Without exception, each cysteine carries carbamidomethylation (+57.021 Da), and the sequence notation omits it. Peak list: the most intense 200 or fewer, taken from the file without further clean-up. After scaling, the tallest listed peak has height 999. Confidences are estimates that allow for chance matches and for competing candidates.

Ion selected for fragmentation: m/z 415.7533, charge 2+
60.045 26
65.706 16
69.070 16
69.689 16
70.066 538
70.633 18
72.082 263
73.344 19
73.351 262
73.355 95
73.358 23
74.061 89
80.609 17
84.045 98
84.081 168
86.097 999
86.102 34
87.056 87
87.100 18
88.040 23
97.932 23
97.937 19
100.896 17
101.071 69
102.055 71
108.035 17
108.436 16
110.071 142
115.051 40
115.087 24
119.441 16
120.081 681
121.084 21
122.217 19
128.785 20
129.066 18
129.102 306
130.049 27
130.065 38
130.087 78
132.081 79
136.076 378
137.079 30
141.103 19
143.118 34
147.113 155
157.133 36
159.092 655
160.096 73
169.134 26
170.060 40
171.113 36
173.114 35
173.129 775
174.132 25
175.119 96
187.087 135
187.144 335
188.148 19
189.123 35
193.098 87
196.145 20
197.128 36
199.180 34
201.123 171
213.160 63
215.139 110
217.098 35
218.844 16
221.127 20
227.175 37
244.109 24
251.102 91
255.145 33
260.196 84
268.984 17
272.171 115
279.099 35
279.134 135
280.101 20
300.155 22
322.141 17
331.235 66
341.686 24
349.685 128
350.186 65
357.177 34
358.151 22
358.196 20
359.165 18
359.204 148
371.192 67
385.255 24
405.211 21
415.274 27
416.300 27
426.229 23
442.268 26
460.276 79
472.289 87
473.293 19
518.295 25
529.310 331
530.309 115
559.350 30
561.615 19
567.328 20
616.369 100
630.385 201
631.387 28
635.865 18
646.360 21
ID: SLAVEALK - high
Elemental formula: C37H67N9O12
Monoisotopic mass: 829.4909 Da
Intensity explained: 36%
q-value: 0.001
Organism: Nematostella vectensis
Precursor neutral mass: 829.492 Da
Order taken from the database: S1-L2
Ion assignments: [(147.11, "y1+"), (260.20, "y2+"), (331.24, "y3+"), (460.28, "y4+"), (559.35, "y5+"), (630.39, "y6+"), (201.12, "b2+"), (129.10, "y1-H2O+"), (130.09, "y1-NH3+"), (442.27, "y4-H2O+"), (60.05, "a1+"), (173.13, "a2+"), (300.16, "internal AVE"), (371.19, "internal AVEA"), (72.08, "imm(V)"), (84.05, "imm(E-H2O)"), (84.08, "imm(K-NH3)"), (86.10, "imm(L/I)"), (102.06, "imm(E)"), (87.10, "imm(L/I) M+1"), (174.13, "a2+ M+1"), (631.39, "y6+ M+1")]
Probable co-eluting peptide: GGWGISPR [z=2] - b2+ 115.05, y1+ 175.12, y2+ 272.17, b4+ 358.15, y3+ 359.20, y4+ 472.29, y5+ 529.31

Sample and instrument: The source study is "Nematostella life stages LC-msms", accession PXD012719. Sample origin: Nematostella vectensis. Proteins were digested with trypsin. How were the spectra acquired? On Q Exactive, using HCD.